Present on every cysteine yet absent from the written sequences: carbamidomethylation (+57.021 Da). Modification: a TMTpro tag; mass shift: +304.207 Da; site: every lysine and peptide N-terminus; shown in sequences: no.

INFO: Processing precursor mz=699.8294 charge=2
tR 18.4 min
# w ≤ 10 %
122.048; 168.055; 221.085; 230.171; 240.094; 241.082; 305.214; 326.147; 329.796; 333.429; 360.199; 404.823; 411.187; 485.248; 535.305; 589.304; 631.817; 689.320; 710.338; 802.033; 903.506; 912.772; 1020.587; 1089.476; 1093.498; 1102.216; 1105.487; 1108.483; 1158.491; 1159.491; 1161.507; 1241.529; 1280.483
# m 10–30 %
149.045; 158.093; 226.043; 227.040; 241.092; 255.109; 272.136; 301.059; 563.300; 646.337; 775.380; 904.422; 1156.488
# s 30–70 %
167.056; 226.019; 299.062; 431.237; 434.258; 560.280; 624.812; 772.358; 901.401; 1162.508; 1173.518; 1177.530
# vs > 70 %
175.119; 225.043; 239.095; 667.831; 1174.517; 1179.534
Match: EEM[Oxidation]EEAANR
Match confidence: 0.99
Precursor error: +1.8 ppm; Matched intensity: 34%; Bond coverage: 7 of 8; Measured neutral mass: 1397.644 Da; Residues the ladder does not order: A7-N8
Assignments: 175.119 y1, 667.831 p-CH4SO++, 431.237 y4, 901.401 y8-CH4SO, 560.280 y5, 772.358 y7-CH4SO, 434.258 b1, 272.136 y2-NH3, 158.093 y1-NH3, 904.422 b5-CH4SO, 775.380 b4-CH4SO, 563.300 b2, 646.337 b3-CH4SO, 689.320 y6, 535.305 a2, 360.199 y3, 710.338 b3, 305.214 whole tag

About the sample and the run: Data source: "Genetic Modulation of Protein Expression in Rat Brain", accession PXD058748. Organism of origin: Rattus norvegicus. Conditions of this sample: material: whole brain. The sample was digested using trypsin. Setup: Orbitrap Fusion, HCD.